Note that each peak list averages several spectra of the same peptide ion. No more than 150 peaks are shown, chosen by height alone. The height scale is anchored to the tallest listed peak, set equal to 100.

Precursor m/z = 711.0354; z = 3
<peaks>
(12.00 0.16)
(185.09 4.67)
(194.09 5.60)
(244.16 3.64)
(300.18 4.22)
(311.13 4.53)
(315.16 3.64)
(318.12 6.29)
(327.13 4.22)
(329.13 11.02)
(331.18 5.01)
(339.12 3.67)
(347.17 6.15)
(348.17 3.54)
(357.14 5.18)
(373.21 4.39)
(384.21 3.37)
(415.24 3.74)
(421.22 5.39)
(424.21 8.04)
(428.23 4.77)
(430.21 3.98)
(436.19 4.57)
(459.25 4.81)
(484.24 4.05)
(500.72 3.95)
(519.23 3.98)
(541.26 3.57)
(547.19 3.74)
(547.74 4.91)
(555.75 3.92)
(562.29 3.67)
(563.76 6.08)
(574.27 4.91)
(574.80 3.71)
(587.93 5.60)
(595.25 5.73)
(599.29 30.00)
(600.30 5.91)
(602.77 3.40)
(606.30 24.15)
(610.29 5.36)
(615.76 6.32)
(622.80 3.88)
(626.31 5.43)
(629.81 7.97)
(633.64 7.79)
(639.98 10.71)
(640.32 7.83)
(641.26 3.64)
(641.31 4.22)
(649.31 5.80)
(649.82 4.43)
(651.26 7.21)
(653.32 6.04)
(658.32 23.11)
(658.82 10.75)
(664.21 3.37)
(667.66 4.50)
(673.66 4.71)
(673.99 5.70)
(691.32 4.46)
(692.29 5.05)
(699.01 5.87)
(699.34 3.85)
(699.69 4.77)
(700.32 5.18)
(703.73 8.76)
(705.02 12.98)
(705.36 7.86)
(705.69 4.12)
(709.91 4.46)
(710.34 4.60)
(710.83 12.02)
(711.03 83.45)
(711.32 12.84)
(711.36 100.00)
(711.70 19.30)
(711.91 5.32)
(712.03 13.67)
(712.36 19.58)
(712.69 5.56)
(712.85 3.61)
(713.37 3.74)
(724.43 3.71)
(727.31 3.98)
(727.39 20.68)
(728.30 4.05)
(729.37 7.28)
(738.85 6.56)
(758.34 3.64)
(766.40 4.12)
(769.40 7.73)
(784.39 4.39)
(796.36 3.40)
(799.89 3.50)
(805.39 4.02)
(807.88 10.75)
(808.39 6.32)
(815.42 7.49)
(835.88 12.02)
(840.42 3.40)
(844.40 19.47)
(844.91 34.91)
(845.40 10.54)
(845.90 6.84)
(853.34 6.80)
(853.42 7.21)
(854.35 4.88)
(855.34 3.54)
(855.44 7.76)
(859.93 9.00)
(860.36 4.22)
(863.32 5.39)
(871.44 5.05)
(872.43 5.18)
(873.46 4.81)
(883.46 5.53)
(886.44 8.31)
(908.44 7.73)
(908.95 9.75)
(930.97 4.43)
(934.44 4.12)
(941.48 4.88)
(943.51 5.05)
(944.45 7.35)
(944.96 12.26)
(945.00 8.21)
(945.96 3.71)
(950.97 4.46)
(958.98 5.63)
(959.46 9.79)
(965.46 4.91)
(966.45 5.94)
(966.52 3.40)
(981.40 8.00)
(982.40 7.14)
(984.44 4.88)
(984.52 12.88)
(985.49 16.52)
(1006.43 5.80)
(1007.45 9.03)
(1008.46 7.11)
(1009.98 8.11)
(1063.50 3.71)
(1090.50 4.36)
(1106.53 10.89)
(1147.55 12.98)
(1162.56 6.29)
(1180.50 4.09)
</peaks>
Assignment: LTTKPNESLYEQKPEEPK
Match probability: 0.99
Monoisotopic mass: 2130.0845 Da
Intensity explained: 44%
Ions assigned:
244.16	y(2)
373.21	y(3)
428.23	y(7)++
484.24	y(4)-H2O
541.26	internal PNESL
574.27	y(9)++
599.29	y(5)
600.30	y(5) iso1
629.81	b(11)-H2O++
705.02	precursor-H2O+++
705.36	precursor-H2O+++ iso1
705.69	precursor-H2O+++ iso2
711.03	precursor+++
711.36	precursor+++ iso1
711.70	precursor+++ iso2
712.03	precursor+++ iso3
727.39	y(6)
738.85	y(12)++
766.40	b(7)-H2O
784.39	b(7)
815.42	b(14)++
835.88	y(14)-NH3++
844.40	y(14)++
844.91	y(14)++ iso1
845.40	y(14)++ iso2
845.90	y(14)++ iso3
853.42	b(8)-H2O
855.44	y(7)
871.44	b(8)
872.43	b(8) iso1
908.44	y(15)++
908.95	y(15)++ iso1
944.45	b(16)++
944.96	b(16)++ iso1
958.98	y(16)++
966.45	y(8)-H2O
966.52	b(9)-H2O
984.52	b(9)
1147.55	y(9)

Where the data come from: The sample originates from Zea mays. Fragmentation was done with CID.